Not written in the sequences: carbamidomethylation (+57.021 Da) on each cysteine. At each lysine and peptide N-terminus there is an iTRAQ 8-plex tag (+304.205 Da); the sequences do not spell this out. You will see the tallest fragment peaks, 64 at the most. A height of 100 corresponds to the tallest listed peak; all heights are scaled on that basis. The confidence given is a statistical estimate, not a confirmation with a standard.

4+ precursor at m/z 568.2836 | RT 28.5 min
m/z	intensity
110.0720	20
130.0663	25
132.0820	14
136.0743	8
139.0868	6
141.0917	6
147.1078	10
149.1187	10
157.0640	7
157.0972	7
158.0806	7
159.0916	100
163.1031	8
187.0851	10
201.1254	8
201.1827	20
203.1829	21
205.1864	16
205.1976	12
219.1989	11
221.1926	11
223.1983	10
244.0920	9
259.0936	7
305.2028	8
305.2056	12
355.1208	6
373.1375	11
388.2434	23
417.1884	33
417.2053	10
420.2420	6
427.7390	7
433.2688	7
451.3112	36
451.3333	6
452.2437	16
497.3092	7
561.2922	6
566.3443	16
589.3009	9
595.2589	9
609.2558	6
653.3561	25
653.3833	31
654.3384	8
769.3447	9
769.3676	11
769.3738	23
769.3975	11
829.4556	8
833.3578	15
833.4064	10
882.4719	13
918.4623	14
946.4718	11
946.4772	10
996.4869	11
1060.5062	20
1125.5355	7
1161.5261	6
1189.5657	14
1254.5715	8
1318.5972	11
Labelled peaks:
451.3112,y(1)
566.3443,y(2)
653.3833,y(3)
452.2437,b(1)
589.3009,b(2)
417.1884,b(4)²⁺
946.4718,b(5)
1060.5062,b(6)
1189.5657,b(7)
1318.5972,b(8)
769.3738,b(4)-CH4SO
918.4623,a(5)
373.1375,internal NEE
110.0720,imm. H
159.0916,imm. W
Top hit: M(ox)HEDINEEWISDK (confidence 0.99)
Modified residues: oxidation on M1 | Formula: C84[13C]14H152N24[15N]2O33S | Calculated mass: 2269.1146 Da | Precursor error: -4.1 ppm | Matched intensity: 42% | Bonds covered: 10 of 12 | Source protein: NADH-ubiquinone oxidoreductase 75 kDa subunit, mitochondrial (NDUFS1, A0ABI7ZB33) | Residues whose order the peaks leave open: E3-D4, W9-I10

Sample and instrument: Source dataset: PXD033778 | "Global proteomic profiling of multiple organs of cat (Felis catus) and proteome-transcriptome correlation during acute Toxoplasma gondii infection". Taxonomy: Felis catus. Conditions of this sample: time: 7 days post-infection. Proteolysis was carried out with trypsin. Data were collected on TripleTOF 5600.